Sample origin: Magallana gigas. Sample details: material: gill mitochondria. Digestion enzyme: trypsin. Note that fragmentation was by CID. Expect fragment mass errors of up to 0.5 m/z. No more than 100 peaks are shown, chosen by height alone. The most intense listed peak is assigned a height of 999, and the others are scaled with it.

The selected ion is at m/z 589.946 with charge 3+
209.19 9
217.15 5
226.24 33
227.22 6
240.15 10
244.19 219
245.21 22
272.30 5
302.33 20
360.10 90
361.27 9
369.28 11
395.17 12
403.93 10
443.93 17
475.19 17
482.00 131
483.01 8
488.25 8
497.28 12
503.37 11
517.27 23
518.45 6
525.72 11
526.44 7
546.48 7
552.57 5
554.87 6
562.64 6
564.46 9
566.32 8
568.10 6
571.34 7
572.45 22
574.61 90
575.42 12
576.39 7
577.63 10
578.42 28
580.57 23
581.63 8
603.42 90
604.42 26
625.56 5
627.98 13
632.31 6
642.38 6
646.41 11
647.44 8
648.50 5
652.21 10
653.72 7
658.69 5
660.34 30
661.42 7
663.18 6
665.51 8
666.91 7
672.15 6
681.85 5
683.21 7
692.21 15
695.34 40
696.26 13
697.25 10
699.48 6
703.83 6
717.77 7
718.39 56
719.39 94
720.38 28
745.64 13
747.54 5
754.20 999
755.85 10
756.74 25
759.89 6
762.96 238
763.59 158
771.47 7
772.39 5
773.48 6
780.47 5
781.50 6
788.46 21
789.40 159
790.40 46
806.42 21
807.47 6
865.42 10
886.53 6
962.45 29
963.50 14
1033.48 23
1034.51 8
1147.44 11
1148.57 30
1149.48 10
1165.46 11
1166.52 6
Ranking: {"QQEKYEPFDPFDPK": "high"}
Modified residues: none
Theoretical neutral mass: 1766.8152 Da
Share of listed intensity explained: 71%
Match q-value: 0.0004
Source protein: Uncharacterized protein (A0A8W8KRI6)
Protein's organism: Magallana gigas
Order not fixed by the main ion series: E3-E6, P7-F8, P10-D12, P13-K14
Assigned peaks: 244.19: y2+; 603.42: y5+; 302.33: y5++; 718.39: y6+; 360.10: y6++; 962.45: y8+; 482.00: y8++; 756.74: y12++; 806.42: b6+; 762.96: b12++; 226.24: y2-H2O+; 660.34: b5-NH3+; 788.46: b6-H2O+; 789.40: b6-NH3+; 1033.48: b8-NH3+; 1148.57: b9-NH3+; 574.61: b9-H2O++; 754.20: b12-H2O++; 604.42: y5+ isotope; 661.42: b5-NH3+ isotope; 790.40: b6-NH3+ isotope; 807.47: b6+ isotope; 963.50: y8+ isotope; 1034.51: b8-NH3+ isotope; 1149.48: b9-NH3+ isotope